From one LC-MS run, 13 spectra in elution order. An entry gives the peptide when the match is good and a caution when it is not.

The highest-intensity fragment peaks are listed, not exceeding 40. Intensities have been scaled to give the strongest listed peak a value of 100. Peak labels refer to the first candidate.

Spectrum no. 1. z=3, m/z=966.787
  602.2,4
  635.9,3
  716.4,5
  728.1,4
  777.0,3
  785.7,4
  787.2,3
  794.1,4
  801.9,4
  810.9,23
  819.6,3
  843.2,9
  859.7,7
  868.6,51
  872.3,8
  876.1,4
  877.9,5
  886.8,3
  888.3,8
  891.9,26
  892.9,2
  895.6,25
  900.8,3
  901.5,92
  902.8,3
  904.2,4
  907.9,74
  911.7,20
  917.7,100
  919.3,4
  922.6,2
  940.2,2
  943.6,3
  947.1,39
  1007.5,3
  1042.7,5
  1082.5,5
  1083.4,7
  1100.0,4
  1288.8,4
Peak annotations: y4 (716.4); y11^2 (868.6); b3 (602.2); y8-H3PO4 (1082.5); y11-H3PO4^2 (819.6); y12-H3PO4^2 (888.3); y15-H3PO4^2 (1100.0); b13-H3PO4^2 (1007.5); b10-H3PO4^2 or y10-H2O^2 (810.9)
Candidate: (tmt)-QEDT(ph)ENHPK(tmt)TPES(ph)APENK(tmt) 0.80; (tmt)-QEDT(ph)ENHPK(tmt)T(ph)PESAPENK(tmt) 0.10
Same sequence; the site is what is uncertain.
Protein match: Msx2-interacting protein (SPEN, Q96T58) | Protein positions: 1610-1627

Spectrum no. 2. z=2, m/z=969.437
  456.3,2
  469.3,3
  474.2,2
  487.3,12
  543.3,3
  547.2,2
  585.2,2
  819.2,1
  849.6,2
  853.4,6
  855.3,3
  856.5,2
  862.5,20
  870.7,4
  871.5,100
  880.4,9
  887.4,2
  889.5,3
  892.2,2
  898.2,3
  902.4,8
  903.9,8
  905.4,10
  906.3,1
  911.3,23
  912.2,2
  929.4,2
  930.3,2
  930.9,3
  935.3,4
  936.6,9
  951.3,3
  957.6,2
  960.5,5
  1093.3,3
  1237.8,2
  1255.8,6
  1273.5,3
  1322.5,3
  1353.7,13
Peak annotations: y4 (456.3); y5 (543.3); y8 (905.4); y12 (1353.7); b3 (585.2); y12-H3PO4 (1255.8); b3-H3PO4 (487.3); b7-H3PO4 (935.3); precursor-H2O^2 (960.5); y8 iso1 (906.3)
Candidate: (tmt)-TSS(ph)PPSS(ph)PQHSPALR 0.65; (tmt)-TSS(ph)PPS(ph)SPQHSPALR 0.10; (tmt)-TS(ph)SPPSS(ph)PQHSPALR 0.05
Same sequence; the site is what is uncertain.

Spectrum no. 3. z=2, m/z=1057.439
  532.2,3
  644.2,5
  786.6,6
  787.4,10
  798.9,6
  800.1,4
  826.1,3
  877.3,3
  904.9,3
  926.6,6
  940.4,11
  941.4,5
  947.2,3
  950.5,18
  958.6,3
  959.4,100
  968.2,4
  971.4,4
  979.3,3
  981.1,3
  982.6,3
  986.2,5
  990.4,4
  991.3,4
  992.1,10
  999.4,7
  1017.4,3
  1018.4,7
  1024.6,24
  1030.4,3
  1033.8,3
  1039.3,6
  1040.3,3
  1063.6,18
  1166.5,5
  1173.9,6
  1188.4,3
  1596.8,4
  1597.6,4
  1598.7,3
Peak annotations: y2 (532.2); y8 (1188.4); b4 (644.2)
Candidate: (tmt)-LDADS(ph)DSGDDS(ph)DK(tmt)R 0.35; (tmt)-LDADS(ph)DS(ph)GDDSDK(tmt)R 0.25
Same sequence; the site is what is uncertain.

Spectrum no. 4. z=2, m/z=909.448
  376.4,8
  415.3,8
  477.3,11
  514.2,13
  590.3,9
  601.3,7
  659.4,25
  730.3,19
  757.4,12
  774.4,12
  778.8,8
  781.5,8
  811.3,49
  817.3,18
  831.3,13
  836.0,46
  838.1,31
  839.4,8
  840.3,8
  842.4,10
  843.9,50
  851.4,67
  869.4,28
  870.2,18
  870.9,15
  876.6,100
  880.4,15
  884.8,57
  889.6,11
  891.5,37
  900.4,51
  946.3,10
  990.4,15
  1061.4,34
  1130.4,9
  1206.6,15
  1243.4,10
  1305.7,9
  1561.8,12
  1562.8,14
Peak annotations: y2 (477.3); y3 (590.3); y4 (757.4); b2 (415.3); b3 (514.2); b4 (601.3); b5 (730.3); b6 (817.3); b7 (946.3); b8 (1061.4); y4-H3PO4 (659.4); y5-H3PO4 (774.4); y7-H3PO4 (990.4); y9-H3PO4 (1206.6); y10-H3PO4 (1305.7); b9-H3PO4 (1130.4); b10-H3PO4 (1243.4); precursor-H2O^2 (900.4)
Candidate: (tmt)-GQVSESEDS(ph)ITK(tmt) 0.98
Mods: a TMT 6/10/11-plex tag on the N-terminus, phosphorylation on S9 and a TMT 6/10/11-plex tag on K12 | Protein match: Chromosome-associated kinesin KIF4A (KIF4A, O95239) | Protein positions: 807-818

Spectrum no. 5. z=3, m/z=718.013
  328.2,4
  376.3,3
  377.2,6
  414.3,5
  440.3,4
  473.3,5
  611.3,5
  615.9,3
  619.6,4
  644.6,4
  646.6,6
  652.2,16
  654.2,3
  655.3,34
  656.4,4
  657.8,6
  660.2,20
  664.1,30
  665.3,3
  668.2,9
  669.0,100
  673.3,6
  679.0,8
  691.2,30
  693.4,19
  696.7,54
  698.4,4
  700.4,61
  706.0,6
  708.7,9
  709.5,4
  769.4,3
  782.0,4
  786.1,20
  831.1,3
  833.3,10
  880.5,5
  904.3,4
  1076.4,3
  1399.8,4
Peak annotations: y7 (833.3); y8 (904.3); y12^2 (652.2); y13 (1399.8); y13^2 (700.4); b11^2 (708.7); b14^2 (880.5); b4-H3PO4 (655.3); b4-H3PO4^2 (328.2); b9-H2O^2 (615.9); b10-H3PO4^2 (611.3); b11-H3PO4^2 or b10^2 (660.2); b4-H3PO4 iso1 (656.4)
Candidate: (tmt)-VTRS(ph)PPETAAPVEDM(ox)AR 0.90; (tmt)-VT(ph)RSPPETAAPVEDM(ox)AR 0.05
Same sequence; the site is what is uncertain.
Mods: a TMT 6/10/11-plex tag on the N-terminus, phosphorylation on S4 and oxidation on M15

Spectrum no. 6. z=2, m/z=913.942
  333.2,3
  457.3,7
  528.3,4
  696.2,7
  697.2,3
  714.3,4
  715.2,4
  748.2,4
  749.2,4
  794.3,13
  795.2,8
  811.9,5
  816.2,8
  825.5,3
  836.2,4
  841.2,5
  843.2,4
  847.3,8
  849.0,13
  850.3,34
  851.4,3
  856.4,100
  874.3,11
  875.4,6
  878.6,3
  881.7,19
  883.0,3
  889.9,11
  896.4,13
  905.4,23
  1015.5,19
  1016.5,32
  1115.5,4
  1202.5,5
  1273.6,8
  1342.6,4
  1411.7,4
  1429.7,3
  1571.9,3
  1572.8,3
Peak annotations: y3 (333.2); y8 (748.2); y9 (847.3); y11 (1015.5); b3-H3PO4 (457.3); b4-H3PO4 (528.3); b5-NH3 (696.2); b6-H3PO4 (714.3); b6-H2O (794.3); b5-NH3 iso1 (697.2); b6-H2O iso1 (795.2)
Candidate: (tmt)-ASS(ph)ASVPAVGASAEGTR 0.50; (tmt)-AS(ph)SASVPAVGASAEGTR 0.35
Same sequence; the site is what is uncertain.
Protein match: Pantothenate kinase 2, mitochondrial (PANK2, Q9BZ23) | Protein positions: 167-183

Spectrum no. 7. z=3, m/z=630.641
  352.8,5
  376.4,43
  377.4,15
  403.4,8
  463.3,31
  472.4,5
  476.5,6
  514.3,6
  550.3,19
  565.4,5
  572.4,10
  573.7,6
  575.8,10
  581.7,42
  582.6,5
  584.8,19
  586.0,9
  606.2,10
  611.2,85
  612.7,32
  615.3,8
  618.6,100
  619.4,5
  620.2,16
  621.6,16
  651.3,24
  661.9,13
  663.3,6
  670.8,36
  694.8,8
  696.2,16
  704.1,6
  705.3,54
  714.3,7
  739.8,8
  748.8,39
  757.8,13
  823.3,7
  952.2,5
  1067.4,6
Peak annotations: y1 (376.4); y2 (463.3); y3 (550.3); y4 (651.3); y11^2 (704.1); b8^2 (584.8); b9^2 (620.2); b10^2 (670.8); b11^2 (714.3); b12^2 (757.8); y11-H2O^2 (694.8); b8-H2O^2 (575.8); b9-H2O^2 (611.2); b10-H2O^2 (661.9); b12-H2O^2 (748.8); b11-H2O^2 or y5-NH3 (705.3); y1 iso1 (377.4)
Candidate: (tmt)-SS(ph)PELEDTATSSK(tmt) 0.85; (tmt)-S(ph)SPELEDTATSSK(tmt) 0.10
Same sequence; the site is what is uncertain.
Mods: a TMT 6/10/11-plex tag on the N-terminus, phosphorylation on S2 and a TMT 6/10/11-plex tag on K13 | Protein match: Proliferation marker protein Ki-67 (MKI67, P46013) | Protein positions: 2827-2839

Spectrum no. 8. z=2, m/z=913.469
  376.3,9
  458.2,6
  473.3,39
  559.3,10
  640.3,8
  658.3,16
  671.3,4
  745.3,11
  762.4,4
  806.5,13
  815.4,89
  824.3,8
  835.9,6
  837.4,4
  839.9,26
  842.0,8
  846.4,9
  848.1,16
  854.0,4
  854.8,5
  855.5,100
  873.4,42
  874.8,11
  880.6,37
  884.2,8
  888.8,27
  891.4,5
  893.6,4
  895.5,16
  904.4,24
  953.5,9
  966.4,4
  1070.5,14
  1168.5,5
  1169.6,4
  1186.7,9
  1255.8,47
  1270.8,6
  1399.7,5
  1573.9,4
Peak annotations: y1 (376.3); y2 (473.3); b2 (458.2); b3 (559.3); b4 (658.3); b5 (745.3); b6 (873.4); b9 (1186.7); y4-H3PO4 (671.3); y6-H3PO4 (855.5); y8-H3PO4 (1070.5); y10-H3PO4 (1270.8); y11-H3PO4 (1399.7); b10-H3PO4 (1255.8); y6 or b7-NH3 (953.5); precursor-H2O^2 (904.4)
Candidate: (tmt)-VETVSQPSES(ph)PK(tmt) 0.98
Mods: a TMT 6/10/11-plex tag on the N-terminus, phosphorylation on S10 and a TMT 6/10/11-plex tag on K12 | Protein match: Protein SCAF11 (SCAF11, Q99590) | Protein positions: 767-778

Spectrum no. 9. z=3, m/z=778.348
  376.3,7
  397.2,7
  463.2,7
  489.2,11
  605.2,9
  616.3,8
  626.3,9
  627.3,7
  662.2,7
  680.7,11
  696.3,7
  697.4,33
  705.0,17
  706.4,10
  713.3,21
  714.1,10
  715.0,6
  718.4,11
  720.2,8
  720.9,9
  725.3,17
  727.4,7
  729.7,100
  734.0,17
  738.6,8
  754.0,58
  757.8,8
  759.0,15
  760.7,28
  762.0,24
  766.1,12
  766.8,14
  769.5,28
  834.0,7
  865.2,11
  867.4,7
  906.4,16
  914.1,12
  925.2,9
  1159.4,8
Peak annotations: y4 (489.2); y8 (925.2); y8^2 (463.2); b3 (605.2); b6 (906.4); b11^2 (705.0); y16^2 or y17-H3PO4^2 (865.2); b15-H2O^2 or y17^2 (914.1)
Candidate: (tmt)-M(ox)EVGPFSTGQES(ph)PTAENAR 0.70; (tmt)-M(ox)EVGPFSTGQESPT(ph)AENAR 0.15
Same sequence; the site is what is uncertain.
Protein match: Ribosomal biogenesis protein LAS1L (LAS1L, Q9Y4W2) | Protein positions: 606-624

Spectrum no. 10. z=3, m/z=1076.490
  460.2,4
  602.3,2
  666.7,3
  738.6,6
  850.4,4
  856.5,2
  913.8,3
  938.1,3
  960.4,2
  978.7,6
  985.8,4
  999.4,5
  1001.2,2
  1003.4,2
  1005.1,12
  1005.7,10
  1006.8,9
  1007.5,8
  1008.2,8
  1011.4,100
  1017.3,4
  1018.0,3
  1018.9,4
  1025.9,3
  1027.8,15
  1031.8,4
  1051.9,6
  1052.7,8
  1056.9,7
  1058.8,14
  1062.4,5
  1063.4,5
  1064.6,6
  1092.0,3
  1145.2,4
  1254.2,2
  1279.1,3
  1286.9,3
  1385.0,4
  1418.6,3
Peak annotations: y4 (460.2); b6 (850.4); b8 (1062.4); b11 (1418.6); y15-H3PO4^2 (913.8); y18-H3PO4^2 (1092.0)
Candidate: (tmt)-GYSSPEPDIQDS(ph)SGS(ph)EAQSVK(tmt)PSTR 0.20; (tmt)-GYSSPEPDIQDSS(ph)GS(ph)EAQSVK(tmt)PSTR 0.20; (tmt)-GYSSPEPDIQDS(ph)S(ph)GSEAQSVK(tmt)PSTR 0.10; (tmt)-GYSSPEPDIQDS(ph)SGSEAQS(ph)VK(tmt)PSTR 0.10
Same sequence; the site is what is uncertain.

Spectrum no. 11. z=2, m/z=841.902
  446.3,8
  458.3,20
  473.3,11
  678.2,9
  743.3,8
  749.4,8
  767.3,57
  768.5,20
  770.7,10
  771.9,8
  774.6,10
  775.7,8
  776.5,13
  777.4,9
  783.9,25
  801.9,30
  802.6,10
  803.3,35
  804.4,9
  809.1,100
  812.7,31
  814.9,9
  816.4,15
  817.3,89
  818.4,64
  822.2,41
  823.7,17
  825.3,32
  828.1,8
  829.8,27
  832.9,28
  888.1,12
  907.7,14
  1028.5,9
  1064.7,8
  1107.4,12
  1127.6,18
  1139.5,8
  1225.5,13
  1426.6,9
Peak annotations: y4 (458.3); y7 (767.3); b2 (446.3); b4 (678.2); b5 (749.4); b9 (1225.5); y11-H3PO4 (1139.5); b8-H3PO4 (1028.5); b9-H3PO4 (1127.6); precursor-H2O^2 (832.9); y7 iso1 (768.5)
Candidate: (tmt)-SEMTAS(ph)PLVGPER 0.98
Mods: a TMT 6/10/11-plex tag on the N-terminus and phosphorylation on S6 | Protein match: Serine/threonine-protein kinase MARK1 (MARK1, Q9P0L2) | Protein positions: 470-482

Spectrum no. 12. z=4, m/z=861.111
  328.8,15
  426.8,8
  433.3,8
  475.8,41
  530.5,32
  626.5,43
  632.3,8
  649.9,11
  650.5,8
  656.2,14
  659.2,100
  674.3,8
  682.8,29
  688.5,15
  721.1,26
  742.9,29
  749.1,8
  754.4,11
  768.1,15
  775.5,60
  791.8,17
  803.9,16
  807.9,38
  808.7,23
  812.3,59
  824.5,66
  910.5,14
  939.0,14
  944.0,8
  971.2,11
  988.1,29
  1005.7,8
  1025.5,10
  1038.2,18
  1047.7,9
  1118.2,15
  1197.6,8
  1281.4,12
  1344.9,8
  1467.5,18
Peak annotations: y2 (433.3); y3 (530.5); y5 (754.4); y7^2 (475.8); y13^2 (768.1); y17^2 (988.1); y17^3 (659.2); y18^3 (682.8); y19^3 (721.1); y20^3 (775.5); y21^3 (824.5); y23^3 (910.5); y24^3 (944.0); y26^3 (1038.2); b8 (971.2); b9 (1118.2); b10 (1281.4); b12 (1467.5); b24^2 (1344.9); y5-H3PO4^2 (328.8); y7-H3PO4^2 (426.8); y26-H3PO4^3 (1005.7); b22-H3PO4^2 (1197.6); y17-H3PO4^3 or y16^3 (626.5)
Candidate: (ac)-ASES(ph)DTEEFYDAPEDVHLGGGYPVGS(ph)PGK(tmt) 0.40; (ac)-AS(ph)ESDTEEFYDAPEDVHLGGGYPVGS(ph)PGK(tmt) 0.40; (ac)-ASESDT(ph)EEFYDAPEDVHLGGGYPVGS(ph)PGK(tmt) 0.15
Same sequence; the site is what is uncertain.
Protein match: WD repeat-containing protein 44 (WDR44, Q5JSH3) | Protein positions: 2-30

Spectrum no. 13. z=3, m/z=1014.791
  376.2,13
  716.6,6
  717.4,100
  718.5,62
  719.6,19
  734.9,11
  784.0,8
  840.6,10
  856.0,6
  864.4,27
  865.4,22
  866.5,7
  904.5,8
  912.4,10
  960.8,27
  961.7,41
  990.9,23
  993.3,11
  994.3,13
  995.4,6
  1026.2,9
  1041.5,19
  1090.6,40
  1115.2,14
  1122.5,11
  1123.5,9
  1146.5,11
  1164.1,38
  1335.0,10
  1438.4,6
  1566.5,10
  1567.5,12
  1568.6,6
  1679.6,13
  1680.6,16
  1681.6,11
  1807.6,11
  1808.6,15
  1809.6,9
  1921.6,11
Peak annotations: y1 (376.2); y4 (717.4); y5 (864.4); y6 (993.3); y7 (1122.5); b10 (1566.5); b10^2 (784.0); b11 (1679.6); b11^2 (840.6); b12 (1807.6); b12^2 (904.5); b13^2 (960.8); b10-H3PO4^2 (734.9); y7 iso1 (1123.5); b10 iso1 (1567.5); b11 iso1 (1680.6); b12 iso1 (1808.6)
Candidate: (tmt)-ELS(ph)EES(ph)EDEELQLEEFPMLK(tmt) 0.90
Mods: a TMT 6/10/11-plex tag on the N-terminus, phosphorylation on S3, phosphorylation on S6 and a TMT 6/10/11-plex tag on K20 | Protein match: DnaJ homolog subfamily C member 2 (DNAJC2, Q99543) | Protein positions: 58-77

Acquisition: Taxonomy: Homo sapiens. The proteins underwent trypsin digestion. Instrument and fragmentation method: Orbitrap Fusion Lumos, CID. Fragment tolerance: 0.5 m/z.